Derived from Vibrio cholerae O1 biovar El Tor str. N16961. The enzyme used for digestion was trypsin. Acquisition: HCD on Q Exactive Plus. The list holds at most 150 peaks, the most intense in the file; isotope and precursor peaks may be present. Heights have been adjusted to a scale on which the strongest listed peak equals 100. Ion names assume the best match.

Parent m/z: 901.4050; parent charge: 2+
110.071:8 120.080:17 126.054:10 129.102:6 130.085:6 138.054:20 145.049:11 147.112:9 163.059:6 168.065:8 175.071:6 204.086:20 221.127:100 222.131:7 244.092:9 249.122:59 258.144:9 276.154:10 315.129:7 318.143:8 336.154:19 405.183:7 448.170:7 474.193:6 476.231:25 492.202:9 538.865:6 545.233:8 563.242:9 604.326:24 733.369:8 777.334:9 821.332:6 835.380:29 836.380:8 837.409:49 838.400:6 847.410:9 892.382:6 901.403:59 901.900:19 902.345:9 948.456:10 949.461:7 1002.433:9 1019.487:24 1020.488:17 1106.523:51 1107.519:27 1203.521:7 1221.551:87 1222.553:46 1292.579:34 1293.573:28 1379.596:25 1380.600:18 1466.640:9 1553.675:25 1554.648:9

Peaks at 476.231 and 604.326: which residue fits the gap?
The spacing of 128.095 matches lysine (K), whose residue mass is 128.095.

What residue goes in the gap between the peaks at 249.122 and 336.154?
Delta = 87.032; match: serine (S) (residue mass 87.032).

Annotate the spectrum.
147.112 (y1+); 276.154 (y2+); 476.231 (y4+); 604.326 (y5+); 733.369 (y6+); 847.410 (y7+); 948.456 (y8+); 1019.487 (y9+); 1106.523 (y10+); 1221.551 (y11+); 1292.579 (y12+); 1466.640 (y14+); 1553.675 (y15+); 249.122 (b2+); 336.154 (b3+); 129.102 (y1-H2O+); 130.085 (y1-NH3+); 258.144 (y2-H2O+); 318.143 (b3-H2O+); 492.202 (b5-H2O+); 563.242 (b6-H2O+); 1379.596 (b14-H2O+); 221.127 (a2+); 901.403 (prec++); 175.071 (int SS); 244.092 (int NE); 120.080 (Imm-F); 222.131 (a2+ 13C); 901.900 (prec++ 13C); 949.461 (y8+ 13C); 1020.488 (y9+ 13C); 1107.519 (y10+ 13C); 1222.553 (y11+ 13C); 1293.573 (y12+ 13C); 1380.600 (b14-H2O+ 13C)

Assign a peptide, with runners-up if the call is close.
TFSSSAN(+0.98)SATNEKAEEK (confidence 0.99)

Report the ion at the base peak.
m/z 221.127: a2+, the first 2 residues (TF), charge 1+, minus CO.

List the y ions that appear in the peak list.
y1, y2, y4, y5, y6, y7, y8, y9, y10, y11, y12, y14 and y15.

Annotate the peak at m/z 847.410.
It is y7+ at m/z 847.410: the last 7 residues (NEKAEEK), charge 1+.

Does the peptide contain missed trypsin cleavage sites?
The sequence shows 1: after K13.